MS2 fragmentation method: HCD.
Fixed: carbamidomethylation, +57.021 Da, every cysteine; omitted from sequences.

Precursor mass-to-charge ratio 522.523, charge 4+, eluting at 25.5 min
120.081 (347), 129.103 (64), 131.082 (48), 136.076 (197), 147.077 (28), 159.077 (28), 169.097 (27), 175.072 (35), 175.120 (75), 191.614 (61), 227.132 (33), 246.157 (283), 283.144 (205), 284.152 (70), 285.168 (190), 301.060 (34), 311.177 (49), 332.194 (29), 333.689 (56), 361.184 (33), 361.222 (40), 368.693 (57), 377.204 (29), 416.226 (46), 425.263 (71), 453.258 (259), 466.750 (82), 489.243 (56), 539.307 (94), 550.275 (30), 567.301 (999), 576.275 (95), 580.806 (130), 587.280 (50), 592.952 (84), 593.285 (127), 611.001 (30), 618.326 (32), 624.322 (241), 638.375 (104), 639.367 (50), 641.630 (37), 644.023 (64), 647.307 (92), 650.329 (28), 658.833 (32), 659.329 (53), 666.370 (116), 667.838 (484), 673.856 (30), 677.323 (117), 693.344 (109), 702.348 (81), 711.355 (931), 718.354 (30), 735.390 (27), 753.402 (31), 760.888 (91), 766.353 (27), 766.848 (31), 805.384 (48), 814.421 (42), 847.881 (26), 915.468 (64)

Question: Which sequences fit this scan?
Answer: RGAPANVSSSDLTGRQEVSR [99%]

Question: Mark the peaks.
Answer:
int. TG-CO: 131.082
int. SS-CO: 147.077
int. TG: 159.077
int. AP: 169.097
int. SS: 175.072
y(1): 175.120
b(4)++: 191.614
b(5)++: 227.132
b(6)++: 284.152
b(3): 285.168
b(7)++: 333.689
y(3): 361.222
b(8)-NH3++: 368.693
b(8)++: 377.204
y(7)++: 416.226
a(5): 425.263
b(5): 453.258
y(8)++: 466.750
a(6): 539.307
b(6)-NH3: 550.275
b(6): 567.301
y(10)++: 580.806
y(5): 618.326
y(11)++: 624.322
a(7): 638.375
y(12)-H2O++: 658.833
y(12)-NH3++: 659.329
b(7): 666.370
y(12)++: 667.838
y(13)-H2O++: 702.348
y(13)++: 711.355
b(8): 753.402
y(14)++: 760.888
y(7)-NH3: 814.421
y(8)-NH3: 915.468

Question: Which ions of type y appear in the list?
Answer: y1, y3, y5, y7, y8, y10, y11, y12, y13 and y14.

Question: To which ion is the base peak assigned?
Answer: The peak at m/z 567.301 comes from b(6), that is, the first 6 residues (RGAPAN), charge 1+.

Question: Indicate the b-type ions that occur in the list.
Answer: b3, b4, b5, b6, b7 and b8.

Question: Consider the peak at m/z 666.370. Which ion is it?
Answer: Identity of m/z 666.370: b(7) - the first 7 residues (RGAPANV), charge 1+.